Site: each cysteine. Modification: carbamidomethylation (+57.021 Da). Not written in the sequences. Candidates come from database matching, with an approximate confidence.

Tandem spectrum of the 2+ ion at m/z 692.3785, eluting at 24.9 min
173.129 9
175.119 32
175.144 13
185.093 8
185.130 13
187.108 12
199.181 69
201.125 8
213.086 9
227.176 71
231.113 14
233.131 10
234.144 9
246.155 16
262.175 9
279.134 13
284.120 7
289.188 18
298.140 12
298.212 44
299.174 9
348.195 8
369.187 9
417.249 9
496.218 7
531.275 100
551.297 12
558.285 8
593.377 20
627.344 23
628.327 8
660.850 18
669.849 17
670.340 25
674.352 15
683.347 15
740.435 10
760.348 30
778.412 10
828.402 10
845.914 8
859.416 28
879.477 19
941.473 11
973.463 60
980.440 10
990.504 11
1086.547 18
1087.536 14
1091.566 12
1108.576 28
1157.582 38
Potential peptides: {"IIAINVNDPEASK": "99%"}
Calculated mass: 1382.7405 Da
Error: +1.4 ppm
Share of listed intensity explained: 51%
Bond coverage: 7 of 12
Precursor neutral mass: 1382.742 Da
Order not fixed by the main ion series: N7-D8, P9-A11, S12-K13
Peaks accounted for: y2 234.144 | y5 531.275 | y7 760.348 | y8 859.416 | y9 973.463 | y10 1086.547 | y11 1157.582 | b2 227.176 | b3 298.212 | a2 199.181 | internal DP-CO 185.093 | internal IA 185.130 | internal DP 213.086 | internal PEA 298.140 | internal AIN 299.174

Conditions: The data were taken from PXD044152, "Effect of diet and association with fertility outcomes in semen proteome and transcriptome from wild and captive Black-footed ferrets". The material is from Mustela nigripes. The sample: material: semen (pooled by diet group); method: C18 nanoLC 60 min, Orbitrap Exploris 480, data-dependent acquisition. Protease used: trypsin.